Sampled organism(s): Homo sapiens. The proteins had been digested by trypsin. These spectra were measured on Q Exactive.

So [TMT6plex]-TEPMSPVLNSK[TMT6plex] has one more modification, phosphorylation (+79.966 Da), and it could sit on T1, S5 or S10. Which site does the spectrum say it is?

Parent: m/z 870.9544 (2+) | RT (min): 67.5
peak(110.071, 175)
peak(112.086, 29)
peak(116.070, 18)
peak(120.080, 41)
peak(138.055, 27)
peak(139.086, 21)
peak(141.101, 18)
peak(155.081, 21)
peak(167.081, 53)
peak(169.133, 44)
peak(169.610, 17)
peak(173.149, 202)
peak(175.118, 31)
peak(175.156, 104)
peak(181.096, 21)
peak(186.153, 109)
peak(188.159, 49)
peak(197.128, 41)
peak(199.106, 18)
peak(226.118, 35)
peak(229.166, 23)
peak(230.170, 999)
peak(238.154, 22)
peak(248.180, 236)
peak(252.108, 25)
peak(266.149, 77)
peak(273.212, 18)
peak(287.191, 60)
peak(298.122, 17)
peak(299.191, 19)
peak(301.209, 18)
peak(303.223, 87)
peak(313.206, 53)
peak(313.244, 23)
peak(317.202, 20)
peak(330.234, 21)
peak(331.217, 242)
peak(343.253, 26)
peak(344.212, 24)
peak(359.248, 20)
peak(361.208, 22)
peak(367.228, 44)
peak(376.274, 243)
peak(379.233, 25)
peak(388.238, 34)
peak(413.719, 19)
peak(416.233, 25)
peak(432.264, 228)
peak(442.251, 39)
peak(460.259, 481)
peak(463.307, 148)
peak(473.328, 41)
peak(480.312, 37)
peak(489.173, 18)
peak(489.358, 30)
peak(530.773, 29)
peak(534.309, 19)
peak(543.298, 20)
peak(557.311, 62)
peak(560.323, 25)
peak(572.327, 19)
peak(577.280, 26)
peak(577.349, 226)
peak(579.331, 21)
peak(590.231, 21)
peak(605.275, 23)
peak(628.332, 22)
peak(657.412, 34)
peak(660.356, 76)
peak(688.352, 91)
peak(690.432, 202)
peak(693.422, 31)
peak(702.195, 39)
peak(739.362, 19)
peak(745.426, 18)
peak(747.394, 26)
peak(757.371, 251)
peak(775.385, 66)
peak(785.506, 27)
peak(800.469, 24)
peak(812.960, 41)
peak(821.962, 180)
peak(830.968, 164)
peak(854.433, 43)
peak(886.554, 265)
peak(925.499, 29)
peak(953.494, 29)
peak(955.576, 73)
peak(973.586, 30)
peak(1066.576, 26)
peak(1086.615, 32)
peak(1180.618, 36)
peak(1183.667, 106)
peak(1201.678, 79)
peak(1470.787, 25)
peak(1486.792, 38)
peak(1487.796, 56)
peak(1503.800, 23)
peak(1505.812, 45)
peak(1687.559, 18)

Position of the modification: S5. Written out: [TMT6plex]-TEPMS[Phospho]PVLNSK[TMT6plex]. Judged by b1 at 331.217, b2 at 460.259 and b4 at 688.352, the fit is to S5 and not to T1. Placement on S5 fits y3 at 577.349, y4 at 690.432 and y6 at 886.554; placement on S10 does not.

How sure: near certain, 99%
Fragment annotation: 230.170 tag ion, 460.259 b2, 886.554 y6, 757.371 b5-H3PO4, 376.274 y1, 331.217 b1, 432.264 a2, 577.349 y3, 690.432 y4, 821.962 precursor-H3PO4 2+, 463.307 y2, 1183.667 y9-H3PO4, 688.352 b4, 303.223 a1, 660.356 a4, 955.576 y7-H3PO4, 557.311 b3, 169.133 int(PV-CO), 854.433 b6-H3PO4, 197.128 int(PV), 442.251 b2-H2O, 1180.618 b9-H3PO4, 1086.615 y8-H3PO4, 953.494 b7-H3PO4, 1066.576 b8-H3PO4, 560.323 y3-NH3, 359.248 y1-NH3